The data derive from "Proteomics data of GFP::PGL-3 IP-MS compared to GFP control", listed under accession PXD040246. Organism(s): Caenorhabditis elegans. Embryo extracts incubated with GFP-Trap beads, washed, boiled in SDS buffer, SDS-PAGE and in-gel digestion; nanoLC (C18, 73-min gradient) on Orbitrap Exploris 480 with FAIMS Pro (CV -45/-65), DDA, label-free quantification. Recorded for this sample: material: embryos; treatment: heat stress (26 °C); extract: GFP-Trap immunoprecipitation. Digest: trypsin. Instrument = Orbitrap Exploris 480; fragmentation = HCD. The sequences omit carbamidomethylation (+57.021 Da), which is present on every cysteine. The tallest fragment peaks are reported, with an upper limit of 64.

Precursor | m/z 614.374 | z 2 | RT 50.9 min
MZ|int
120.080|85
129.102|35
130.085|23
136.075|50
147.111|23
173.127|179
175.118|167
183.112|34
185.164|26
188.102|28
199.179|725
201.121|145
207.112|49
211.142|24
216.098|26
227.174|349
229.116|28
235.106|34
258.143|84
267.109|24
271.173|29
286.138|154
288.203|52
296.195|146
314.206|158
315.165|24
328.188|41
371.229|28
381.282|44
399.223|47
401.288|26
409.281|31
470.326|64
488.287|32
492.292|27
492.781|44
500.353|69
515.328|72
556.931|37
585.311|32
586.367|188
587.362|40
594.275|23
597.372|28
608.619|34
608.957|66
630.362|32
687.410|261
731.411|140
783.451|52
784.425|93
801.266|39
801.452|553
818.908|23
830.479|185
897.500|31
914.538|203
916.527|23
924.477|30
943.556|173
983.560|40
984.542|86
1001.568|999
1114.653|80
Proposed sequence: LLSLNTANLLR
Chance of being right: 0.99
Modifications: none | Monoisotopic mass: 1226.7347 Da | Share of listed intensity explained: 72% | Cleavages seen: 10 of 10 | Source protein: Disease resistance R13L4/SHOC-2-like LRR domain-containing protein (CELE_ZK546.2, Q23526) | Position in protein: 166-176 | Observed mass: 1226.733 Da
Interpreted peaks: 173.127 [internal LS-28], 175.118 [y1], 183.112 [internal LS-18], 188.102 [internal NT-28], 199.179 [a2], 201.121 [internal LS], 216.098 [internal NT], 227.174 [b2], 271.173 [y2-17], 288.203 [y2], 296.195 [b3-18], 314.206 [b3], 315.165 [internal SLN], 401.288 [y3], 409.281 [b4-18], 492.781 [y9-17^2], 515.328 [y4], 586.367 [y5], 687.410 [y6], 783.451 [y7-18], 784.425 [y7-17], 801.452 [y7], 897.500 [y8-17], 914.538 [y8], 983.560 [y9-18], 984.542 [y9-17], 1001.568 [y9], 1114.653 [y10]